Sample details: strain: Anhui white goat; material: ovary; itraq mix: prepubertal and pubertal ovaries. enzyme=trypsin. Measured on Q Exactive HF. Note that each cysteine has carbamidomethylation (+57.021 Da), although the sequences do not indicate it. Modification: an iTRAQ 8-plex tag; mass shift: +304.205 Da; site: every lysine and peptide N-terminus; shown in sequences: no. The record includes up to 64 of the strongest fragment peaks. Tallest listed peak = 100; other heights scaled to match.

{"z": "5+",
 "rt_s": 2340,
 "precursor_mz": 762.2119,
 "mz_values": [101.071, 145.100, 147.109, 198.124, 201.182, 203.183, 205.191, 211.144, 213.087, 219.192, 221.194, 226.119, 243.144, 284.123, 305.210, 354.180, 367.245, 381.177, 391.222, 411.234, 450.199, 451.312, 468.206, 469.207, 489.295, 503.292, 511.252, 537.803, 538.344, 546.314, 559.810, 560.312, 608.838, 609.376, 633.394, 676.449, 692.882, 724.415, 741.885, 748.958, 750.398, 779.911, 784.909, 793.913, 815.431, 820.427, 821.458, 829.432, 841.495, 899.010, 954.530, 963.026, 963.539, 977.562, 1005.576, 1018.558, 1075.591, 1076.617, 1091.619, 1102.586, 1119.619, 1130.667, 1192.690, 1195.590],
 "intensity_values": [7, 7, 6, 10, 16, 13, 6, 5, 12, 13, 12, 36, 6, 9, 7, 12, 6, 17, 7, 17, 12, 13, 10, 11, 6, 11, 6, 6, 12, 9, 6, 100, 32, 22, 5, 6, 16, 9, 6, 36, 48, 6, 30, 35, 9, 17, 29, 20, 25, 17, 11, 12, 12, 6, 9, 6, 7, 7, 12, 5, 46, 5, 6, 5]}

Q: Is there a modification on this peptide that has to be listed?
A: Yes. Modification list: deamidation on N18.

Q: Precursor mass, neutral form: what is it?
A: 3806.023 Da = 5 × (m/z − 1.00728).

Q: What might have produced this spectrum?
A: TARPFGANPPADSAPQQN[+0.9840]GQPLRPLVPDASK
Reliability: 98%

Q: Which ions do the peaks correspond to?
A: 560.312 (b8^2); 750.398 (b12^2); 1119.619 (b8); 226.119 (int PQ); 748.958 (y11^2); 793.913 (b13^2); 608.838 (b9^2); 784.909 (b13-H2O^2); 821.458 (y5); 841.495 (y13^2); 609.376 (y3); 829.432 (b14^2); 411.234 (y5^2); 899.010 (y14^2); 381.177 (int PPAD); 820.427 (b14-H2O^2); 692.882 (b11^2); 451.312 (y1); 213.087 (int PD); 963.026 (y15^2); 538.344 (y2); 1091.619 (a8); 503.292 (b7^2); 954.530 (y15-NH3^2); 468.206 (int PPADS); 198.124 (int PQ-CO); 724.415 (y4); 284.123 (int PAD); 1005.576 (b7); 101.071 (imm. Q); 305.210 (tag ion); 1075.591 (y17^2); 1018.558 (y16-NH3^2); 676.449 (int PLRPLV); 367.245 (int PLR); 741.885 (b12-NH3^2); 633.394 (b3); 211.144 (int PL); 1130.667 (y8); 1195.590 (b21-H2O^2); 1102.586 (b8-NH3)

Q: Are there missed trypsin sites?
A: Zero.